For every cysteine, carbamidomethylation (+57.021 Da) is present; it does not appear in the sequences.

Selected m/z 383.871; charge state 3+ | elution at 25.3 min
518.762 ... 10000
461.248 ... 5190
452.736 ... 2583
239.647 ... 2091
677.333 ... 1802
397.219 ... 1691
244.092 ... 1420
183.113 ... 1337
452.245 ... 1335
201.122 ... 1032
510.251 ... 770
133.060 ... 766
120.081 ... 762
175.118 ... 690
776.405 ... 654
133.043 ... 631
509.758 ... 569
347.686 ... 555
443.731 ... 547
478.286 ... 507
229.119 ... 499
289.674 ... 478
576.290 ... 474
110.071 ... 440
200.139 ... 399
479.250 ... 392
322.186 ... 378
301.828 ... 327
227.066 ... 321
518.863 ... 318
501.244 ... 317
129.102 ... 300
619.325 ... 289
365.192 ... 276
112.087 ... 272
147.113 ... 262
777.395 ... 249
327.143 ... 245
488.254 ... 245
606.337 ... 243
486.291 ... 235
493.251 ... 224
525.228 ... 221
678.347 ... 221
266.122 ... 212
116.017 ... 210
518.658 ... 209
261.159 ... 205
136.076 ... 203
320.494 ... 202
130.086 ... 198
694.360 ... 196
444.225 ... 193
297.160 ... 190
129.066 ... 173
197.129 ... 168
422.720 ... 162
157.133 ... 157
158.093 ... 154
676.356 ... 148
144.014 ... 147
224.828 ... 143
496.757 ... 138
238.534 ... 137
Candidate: LDQVTDRFR - 0.99
PTMs: none
Theoretical neutral mass: 1148.5938 Da
Share of listed intensity explained: 75%
Bonds covered: 8 of 8
Protein: Dystonin (Dst, Q91ZU6)
Protein's organism: Mus musculus
Measured neutral mass: 1148.591 Da
Peak labels: R-NH3 immonium (112.087), F immonium (120.081), y(1)-NH3 (158.093), y(1) (175.118), a(2) (201.122), b(2) (229.119), y(3)++ (239.647), DQ internal (244.092), y(4)++ (297.160), y(2) (322.186), y(5)++ (347.686), y(6)++ (397.219), y(7)-H2O++ (452.245), y(7)-NH3++ (452.736), y(7)++ (461.248), y(3) (478.286), b(8)-H2O++ (479.250), b(8)++ (488.254), y(8)-H2O++ (509.758), y(8)-NH3++ (510.251), y(8)++ (518.762), y(4)-NH3 (576.290), y(5)-H2O (676.356), y(5)-NH3 (677.333), y(5) (694.360), y(6)-NH3 (776.405)

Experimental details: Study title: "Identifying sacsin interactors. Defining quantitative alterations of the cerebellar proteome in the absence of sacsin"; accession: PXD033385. Species listed for the study: Homo sapiens and Mus musculus. The sample: strain: C57BL/6; material: cerebellum; genotype: wild type; extract: whole tissue lysate (8 M urea); method: Orbitrap Exploris 480. Proteins were proteolysed with trypsin. Method used for fragmentation: HCD.